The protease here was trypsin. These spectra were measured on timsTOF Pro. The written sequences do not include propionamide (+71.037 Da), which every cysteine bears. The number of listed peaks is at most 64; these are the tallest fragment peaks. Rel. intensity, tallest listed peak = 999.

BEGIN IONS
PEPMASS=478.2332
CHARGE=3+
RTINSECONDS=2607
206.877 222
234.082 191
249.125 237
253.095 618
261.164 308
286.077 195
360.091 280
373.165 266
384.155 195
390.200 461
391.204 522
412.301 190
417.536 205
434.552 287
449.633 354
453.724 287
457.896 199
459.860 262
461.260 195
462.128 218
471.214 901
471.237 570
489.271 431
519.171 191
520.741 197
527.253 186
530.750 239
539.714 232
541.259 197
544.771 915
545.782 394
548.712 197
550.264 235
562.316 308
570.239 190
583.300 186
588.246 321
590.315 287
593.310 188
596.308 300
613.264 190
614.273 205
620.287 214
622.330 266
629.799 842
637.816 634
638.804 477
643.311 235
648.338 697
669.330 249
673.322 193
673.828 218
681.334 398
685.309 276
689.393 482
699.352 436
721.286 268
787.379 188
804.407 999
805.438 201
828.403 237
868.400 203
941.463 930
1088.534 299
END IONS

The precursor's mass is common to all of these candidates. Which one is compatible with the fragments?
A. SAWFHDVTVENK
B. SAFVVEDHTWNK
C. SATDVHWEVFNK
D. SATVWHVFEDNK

Option: A; peptide: SAWFHDVTVENK.

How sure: secure, 99%
Assignments: 373.17 is y3-NH3; 390.20 is y3; 471.21 is internal-WFH; 471.24 is y8²⁺; 489.27 is y4; 544.77 is y9²⁺; 590.32 is y5; 637.82 is y10²⁺; 673.32 is y11²⁺; 673.83 is y11²⁺ 13C; 689.39 is y6; 787.38 is y7-NH3; 804.41 is y7; 941.46 is y8; 1088.53 is y9